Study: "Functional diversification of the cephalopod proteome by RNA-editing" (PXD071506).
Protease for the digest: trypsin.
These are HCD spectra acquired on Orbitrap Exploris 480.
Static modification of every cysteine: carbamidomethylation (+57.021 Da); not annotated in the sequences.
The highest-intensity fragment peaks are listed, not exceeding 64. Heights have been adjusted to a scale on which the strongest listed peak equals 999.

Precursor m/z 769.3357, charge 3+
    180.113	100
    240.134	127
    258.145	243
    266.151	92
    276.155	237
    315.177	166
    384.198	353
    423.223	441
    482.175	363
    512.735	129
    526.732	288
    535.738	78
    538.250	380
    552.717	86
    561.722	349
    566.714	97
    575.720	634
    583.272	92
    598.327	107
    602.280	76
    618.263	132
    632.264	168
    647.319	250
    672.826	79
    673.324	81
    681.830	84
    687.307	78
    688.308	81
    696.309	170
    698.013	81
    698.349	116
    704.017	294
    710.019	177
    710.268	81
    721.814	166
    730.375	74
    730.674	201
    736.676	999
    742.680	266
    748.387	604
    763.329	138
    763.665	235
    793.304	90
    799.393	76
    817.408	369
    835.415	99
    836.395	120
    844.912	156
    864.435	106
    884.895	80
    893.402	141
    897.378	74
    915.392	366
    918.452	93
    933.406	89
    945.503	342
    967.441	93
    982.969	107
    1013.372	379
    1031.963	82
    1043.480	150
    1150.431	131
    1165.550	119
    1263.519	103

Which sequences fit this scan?
SARS(ph)PMTSDHIKS(ph)PIDFEK (prob. 98%)

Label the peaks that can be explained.
276.16 y2, 423.22 y3, 538.25 y4, 748.39 y6, 915.39 y7, 1043.48 y8, 647.32 y10²⁺, 315.18 b3, 482.18 b4, 710.27 b6, 1013.37 b9, 1150.43 b10, 575.72 b10²⁺, 1263.52 b11, 632.26 b11²⁺, 696.31 b12²⁺, 258.15 y2-H2O, 730.38 y6-H2O, 817.41 y7-H3PO4, 897.38 y7-H2O, 945.50 y8-H3PO4, 598.33 y10-H3PO4²⁺, 384.20 b4-H3PO4, 793.30 b7-H2O, 526.73 b10-H3PO4²⁺, 566.71 b10-H2O²⁺, 1165.55 b11-H3PO4, 583.27 b11-H3PO4²⁺, 687.31 b12-H2O²⁺, 893.40 b16-H3PO4²⁺, 736.68 p-H3PO4³⁺, 763.33 p-H2O³⁺, 763.67 p-NH3³⁺, 602.28 internal PIDFE

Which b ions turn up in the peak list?
b3, b4, b6, b9, b10, b11 and b12.

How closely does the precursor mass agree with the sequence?
The error is +0.1 ppm, given a calculated m/z of 769.3356.